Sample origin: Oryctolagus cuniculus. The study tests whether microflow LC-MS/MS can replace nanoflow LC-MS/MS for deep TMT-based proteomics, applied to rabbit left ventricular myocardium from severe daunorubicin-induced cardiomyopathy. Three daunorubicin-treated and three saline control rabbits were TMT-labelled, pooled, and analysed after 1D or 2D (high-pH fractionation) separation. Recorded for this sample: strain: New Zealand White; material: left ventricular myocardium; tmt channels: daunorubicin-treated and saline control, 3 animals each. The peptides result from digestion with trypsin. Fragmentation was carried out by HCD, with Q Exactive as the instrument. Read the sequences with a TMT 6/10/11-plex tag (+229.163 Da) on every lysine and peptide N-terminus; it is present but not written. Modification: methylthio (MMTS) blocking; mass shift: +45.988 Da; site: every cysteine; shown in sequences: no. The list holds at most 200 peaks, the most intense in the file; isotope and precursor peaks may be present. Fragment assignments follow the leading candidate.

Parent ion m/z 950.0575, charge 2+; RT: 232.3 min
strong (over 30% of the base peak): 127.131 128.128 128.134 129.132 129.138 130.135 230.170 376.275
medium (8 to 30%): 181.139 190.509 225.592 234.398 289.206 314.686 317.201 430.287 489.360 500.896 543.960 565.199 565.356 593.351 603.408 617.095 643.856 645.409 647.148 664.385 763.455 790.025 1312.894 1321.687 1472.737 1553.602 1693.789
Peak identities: 376.275 y1+ | 489.360 y2+ | 603.408 y3+ | 317.201 b1+ | 430.287 b2+ | 593.351 b3+ | 664.385 b4+ | 763.455 b5+ | 289.206 a1+ | 565.356 a3+ | 230.170 intact tag | 127.131 reporter | 128.128 reporter | 128.134 reporter | 129.132 reporter | 129.138 reporter | 130.135 reporter
ID: SIYAVFGSEINLK (confident, 99%)
PTMs: only the fixed ones
Theoretical neutral mass: 1898.0919 Da
Error: +4.5 ppm
Matched intensity: 69%
Precursor neutral mass: 1898.100 Da
Residues whose order the peaks leave open: F6-I10